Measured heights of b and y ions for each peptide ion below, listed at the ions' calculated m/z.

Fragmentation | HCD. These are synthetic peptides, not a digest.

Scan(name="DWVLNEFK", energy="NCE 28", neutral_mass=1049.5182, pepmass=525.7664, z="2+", data={
    147.113: (3, "y1"),
    294.181: (9, "y2"),
    302.114: (66, "b2"),
    401.182: (11, "b3"),
    423.224: (3, "y3"),
    468.253: (2, "y7^2"),
    537.267: (16, "y4"),
    650.351: (64, "y5"),
    749.419: (100, "y6")
})